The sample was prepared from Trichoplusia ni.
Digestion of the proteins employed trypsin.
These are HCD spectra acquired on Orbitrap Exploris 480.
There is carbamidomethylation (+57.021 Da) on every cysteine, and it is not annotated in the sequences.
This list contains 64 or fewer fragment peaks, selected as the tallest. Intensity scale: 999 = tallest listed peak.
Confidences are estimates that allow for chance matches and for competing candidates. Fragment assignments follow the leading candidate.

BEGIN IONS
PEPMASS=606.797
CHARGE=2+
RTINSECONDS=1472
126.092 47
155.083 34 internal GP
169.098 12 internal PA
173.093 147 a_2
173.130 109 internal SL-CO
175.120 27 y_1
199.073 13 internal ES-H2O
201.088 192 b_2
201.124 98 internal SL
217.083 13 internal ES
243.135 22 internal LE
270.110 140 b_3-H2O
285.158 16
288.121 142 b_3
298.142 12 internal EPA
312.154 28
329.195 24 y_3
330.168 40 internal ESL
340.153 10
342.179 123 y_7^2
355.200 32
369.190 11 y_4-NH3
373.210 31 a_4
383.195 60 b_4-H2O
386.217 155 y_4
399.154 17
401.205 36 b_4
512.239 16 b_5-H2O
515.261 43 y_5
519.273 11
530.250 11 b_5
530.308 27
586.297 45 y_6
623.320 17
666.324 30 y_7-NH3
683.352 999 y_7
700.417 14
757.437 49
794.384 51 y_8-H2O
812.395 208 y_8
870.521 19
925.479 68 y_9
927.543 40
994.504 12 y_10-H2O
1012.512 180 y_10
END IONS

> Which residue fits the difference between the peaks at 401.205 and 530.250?
The interval measures 129.045 and matches glutamate (E), residue mass 129.043.

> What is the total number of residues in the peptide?
A total of 12 residues.

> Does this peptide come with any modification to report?
Nope.

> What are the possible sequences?
AESLEPAEGPGR (99%)

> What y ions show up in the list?
y1, y3, y4, y5, y6, y7, y8, y9 and y10.

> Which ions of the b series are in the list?
b2, b3, b4 and b5.